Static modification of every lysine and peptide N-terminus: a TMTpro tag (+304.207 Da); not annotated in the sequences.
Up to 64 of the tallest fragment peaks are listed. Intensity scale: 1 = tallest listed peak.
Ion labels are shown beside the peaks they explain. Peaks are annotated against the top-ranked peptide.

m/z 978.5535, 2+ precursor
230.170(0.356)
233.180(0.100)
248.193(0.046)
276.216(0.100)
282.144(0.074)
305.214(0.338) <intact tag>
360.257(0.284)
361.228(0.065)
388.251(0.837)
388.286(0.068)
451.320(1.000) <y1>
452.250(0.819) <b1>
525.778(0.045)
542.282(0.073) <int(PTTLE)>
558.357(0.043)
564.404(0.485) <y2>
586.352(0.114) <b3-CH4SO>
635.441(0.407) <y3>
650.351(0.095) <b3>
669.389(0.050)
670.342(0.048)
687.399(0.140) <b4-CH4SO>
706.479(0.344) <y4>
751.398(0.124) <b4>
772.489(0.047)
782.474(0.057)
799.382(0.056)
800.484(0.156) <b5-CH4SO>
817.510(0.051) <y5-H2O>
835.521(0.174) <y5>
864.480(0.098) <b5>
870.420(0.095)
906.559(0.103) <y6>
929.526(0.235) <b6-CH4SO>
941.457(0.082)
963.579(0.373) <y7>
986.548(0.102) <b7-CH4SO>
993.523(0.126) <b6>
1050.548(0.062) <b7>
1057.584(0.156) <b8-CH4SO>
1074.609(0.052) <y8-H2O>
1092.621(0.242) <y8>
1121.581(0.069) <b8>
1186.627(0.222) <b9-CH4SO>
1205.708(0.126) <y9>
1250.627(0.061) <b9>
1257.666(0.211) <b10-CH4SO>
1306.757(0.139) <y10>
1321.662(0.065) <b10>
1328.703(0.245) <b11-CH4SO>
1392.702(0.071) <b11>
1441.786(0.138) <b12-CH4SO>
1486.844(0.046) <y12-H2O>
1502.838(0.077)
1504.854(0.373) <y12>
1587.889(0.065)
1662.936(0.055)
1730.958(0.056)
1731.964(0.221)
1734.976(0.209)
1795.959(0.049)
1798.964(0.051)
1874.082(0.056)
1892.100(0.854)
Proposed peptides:
1) M[Oxidation]PTTLEGAEAAIK 99%
Modified residues: oxidation on M1 | Molecular formula: C73[13C]14H148N16[15N]4O27S | Calculated mass: 1955.0895 Da | Error: +1.5 ppm | Matched intensity: 65% | Cleavages seen: 11 of 12 | Source protein: Spectrin beta chain, non-erythrocytic 1 (Sptbn1, Q62261) | Residues: 1197-1209 | Organism: Mus musculus | Order not shown by the fragments: P2-T3

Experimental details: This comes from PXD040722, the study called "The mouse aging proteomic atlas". The sample under study is from Mus musculus. The sample: strain: C57BL/6J; genotype: wild type; mixed in run: ages 6, 15, 24 and 30 months. Protein digestion was performed with trypsin. The spectra were recorded on Orbitrap Fusion Lumos.